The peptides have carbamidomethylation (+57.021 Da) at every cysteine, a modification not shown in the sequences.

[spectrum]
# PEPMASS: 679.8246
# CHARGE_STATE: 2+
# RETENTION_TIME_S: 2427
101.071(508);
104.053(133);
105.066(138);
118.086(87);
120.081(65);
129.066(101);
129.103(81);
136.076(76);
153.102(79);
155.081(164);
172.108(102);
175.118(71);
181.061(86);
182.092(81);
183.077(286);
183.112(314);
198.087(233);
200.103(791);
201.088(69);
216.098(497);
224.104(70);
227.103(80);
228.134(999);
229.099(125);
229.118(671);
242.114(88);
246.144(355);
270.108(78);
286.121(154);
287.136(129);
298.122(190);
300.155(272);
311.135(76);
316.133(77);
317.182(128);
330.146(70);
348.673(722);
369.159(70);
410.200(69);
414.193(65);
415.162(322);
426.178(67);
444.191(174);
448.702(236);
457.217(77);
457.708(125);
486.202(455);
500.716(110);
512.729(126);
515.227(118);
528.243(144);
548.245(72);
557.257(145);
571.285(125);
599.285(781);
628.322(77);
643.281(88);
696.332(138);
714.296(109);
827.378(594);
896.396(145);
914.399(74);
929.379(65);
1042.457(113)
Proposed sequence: IPGMEAPMSQAQV [0.98]
Modified residues: none | Molecular formula: C57H95N15O19S2 | Theoretical neutral mass: 1357.6370 Da | Cleavages seen: 8 of 12 | Protein's organism: Salmo salar | Measured neutral mass: 1357.635 Da | Termini: one end was not made by the enzyme | Residues the ladder does not order: I1-E5
Labelled peaks: 101.071 is Imm-Q, 104.053 is Imm-M, 118.086 is y1, 228.134 is y2-H2O, 229.118 is y2-NH3, 246.144 is y2, 286.121 is int(PGM), 287.136 is int(SQA), 298.122 is int(PMS-H2O), 300.155 is y3-NH3, 316.133 is int(PMS), 317.182 is y3, 415.162 is int(PGME), 444.191 is int(PMSQ), 486.202 is int(PGMEA), 515.227 is int(PMSQA), 528.243 is b5, 599.285 is b6, 643.281 is int(PMSQAQ), 696.332 is b7, 827.378 is b8, 896.396 is b9-H2O, 914.399 is b9, 1042.457 is b10

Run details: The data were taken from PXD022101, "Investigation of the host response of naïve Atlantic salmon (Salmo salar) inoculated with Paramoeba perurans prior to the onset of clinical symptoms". The sample originates from Salmo salar. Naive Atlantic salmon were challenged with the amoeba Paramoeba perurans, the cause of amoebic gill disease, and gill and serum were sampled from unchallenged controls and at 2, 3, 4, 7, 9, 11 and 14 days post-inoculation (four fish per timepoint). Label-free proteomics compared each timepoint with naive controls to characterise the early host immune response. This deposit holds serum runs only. Conditions of this sample: material: blood serum. Digestion: trypsin. Instrument: Q Exactive, HCD.